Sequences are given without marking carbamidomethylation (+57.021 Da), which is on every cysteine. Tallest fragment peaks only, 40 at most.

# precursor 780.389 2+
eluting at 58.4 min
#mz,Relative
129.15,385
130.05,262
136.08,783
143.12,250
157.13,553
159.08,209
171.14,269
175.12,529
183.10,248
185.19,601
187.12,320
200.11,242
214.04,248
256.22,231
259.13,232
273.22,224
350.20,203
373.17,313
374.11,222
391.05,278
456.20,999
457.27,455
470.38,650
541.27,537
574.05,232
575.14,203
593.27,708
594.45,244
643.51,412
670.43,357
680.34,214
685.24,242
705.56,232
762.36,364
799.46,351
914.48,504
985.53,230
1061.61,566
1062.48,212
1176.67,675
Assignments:
- y1, 175.12
- y3, 373.17
- y4, 470.38
- y5, 541.27
- y6, 670.43
- y7, 799.46
- y8, 914.48
- y9, 1061.61
- y10, 1176.67
- b2, 185.19
- b3, 256.22
- a2, 157.13
- y9 iso1, 1062.48
What it could be:
1. LAAQDFDEEAPVVR, 0.99
Chemical formula: C68H106N18O24; Share of listed intensity explained: 41%; From protein: Elongation factor Tu (tuf, A0QS98); Position in protein: 160-173; Taxon: Mycolicibacterium smegmatis; Cleavage: one end was not made by the enzyme; Order taken from the database: L1-A2

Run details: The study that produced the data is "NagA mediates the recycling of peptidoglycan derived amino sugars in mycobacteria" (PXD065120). The origin of the sample is Mycolicibacterium smegmatis. Sample conditions: material: whole cells; medium: Middlebrook 7H9; time: mid-exponential phase (OD600 0.8); genotype: wild type. Digest: trypsin. Data acquired on Orbitrap Fusion. Fragments were measured at unit resolution, so match them within 0.5 m/z.